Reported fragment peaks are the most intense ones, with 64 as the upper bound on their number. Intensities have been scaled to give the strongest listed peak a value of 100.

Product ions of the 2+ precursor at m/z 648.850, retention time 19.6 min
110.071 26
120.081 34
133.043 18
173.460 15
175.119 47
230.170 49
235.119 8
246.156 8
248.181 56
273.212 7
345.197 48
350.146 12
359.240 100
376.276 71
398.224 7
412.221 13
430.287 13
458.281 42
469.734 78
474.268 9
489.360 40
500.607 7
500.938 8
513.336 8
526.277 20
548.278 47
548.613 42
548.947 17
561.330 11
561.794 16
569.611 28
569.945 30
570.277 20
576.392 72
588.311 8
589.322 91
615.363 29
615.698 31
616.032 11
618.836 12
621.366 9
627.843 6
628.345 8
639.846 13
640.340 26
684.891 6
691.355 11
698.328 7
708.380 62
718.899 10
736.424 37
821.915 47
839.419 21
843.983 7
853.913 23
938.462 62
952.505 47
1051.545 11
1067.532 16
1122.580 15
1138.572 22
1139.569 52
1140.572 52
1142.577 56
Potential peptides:
1) [+229.1629]-DLMPHDLAR	0.99
Monoisotopic mass: 1295.6859 Da
Share of listed intensity explained: 47%
Bond coverage: 7 of 8
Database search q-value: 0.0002
From protein: Trifunctional enzyme subunit beta, mitochondrial (HADHB, P55084)
Order not shown by the fragments: P4-H5
Peak identities:
- 359.240: y3
- 589.322: b3
- 469.734: b6^2
- 938.462: b6
- 708.380: y6
- 230.170: cleaved tag
- 345.197: b1
- 175.119: y1
- 952.505: y8
- 458.281: b2
- 640.340: p-NH3^2
- 110.071: immonium H
- 839.419: y7
- 526.277: b7^2
- 561.794: b8^2
- 1122.580: b8
- 412.221: b5^2
- 430.287: a2
- 639.846: p-H2O^2
- 350.146: PHD internal
- 561.330: a3
- 691.355: y6-NH3
- 1051.545: b7
- 474.268: y4
- 235.119: PH internal
- 246.156: y2

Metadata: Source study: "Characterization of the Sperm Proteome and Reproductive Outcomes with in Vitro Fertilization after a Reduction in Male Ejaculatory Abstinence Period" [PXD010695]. This one is from Homo sapiens. Experimental condition: material: sperm from semen; clinical group: normal. Cleaved with trypsin. Instrument: Orbitrap Fusion, HCD.